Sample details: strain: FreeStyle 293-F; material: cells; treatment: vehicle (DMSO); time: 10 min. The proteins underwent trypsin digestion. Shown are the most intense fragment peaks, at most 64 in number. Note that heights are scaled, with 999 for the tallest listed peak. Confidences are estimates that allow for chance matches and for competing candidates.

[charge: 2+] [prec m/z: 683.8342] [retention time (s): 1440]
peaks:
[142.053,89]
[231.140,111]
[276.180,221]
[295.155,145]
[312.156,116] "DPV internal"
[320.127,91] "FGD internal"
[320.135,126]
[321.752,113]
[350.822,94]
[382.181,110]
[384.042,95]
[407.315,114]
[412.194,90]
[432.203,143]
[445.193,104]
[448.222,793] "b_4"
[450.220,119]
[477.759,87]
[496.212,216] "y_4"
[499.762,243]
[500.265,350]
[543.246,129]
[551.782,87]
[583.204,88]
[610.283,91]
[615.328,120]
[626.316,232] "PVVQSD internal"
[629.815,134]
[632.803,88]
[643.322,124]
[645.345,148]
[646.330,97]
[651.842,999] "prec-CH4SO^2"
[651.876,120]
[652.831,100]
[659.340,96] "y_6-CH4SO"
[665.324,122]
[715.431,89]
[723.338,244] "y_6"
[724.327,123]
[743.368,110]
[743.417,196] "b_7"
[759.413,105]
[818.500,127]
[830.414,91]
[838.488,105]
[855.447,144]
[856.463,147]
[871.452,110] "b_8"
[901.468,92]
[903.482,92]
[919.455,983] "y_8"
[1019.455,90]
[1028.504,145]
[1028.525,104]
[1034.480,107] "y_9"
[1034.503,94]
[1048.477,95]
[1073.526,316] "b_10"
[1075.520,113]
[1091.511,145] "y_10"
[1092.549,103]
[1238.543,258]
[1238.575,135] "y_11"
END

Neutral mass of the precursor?
Mass (neutral) 1365.654 Da, computed as (m/z − 1.00728) × 2.

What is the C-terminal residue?
K = lysine.

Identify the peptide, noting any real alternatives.
KFGDPVVQSDM(+15.99)K
Est. probability: 99%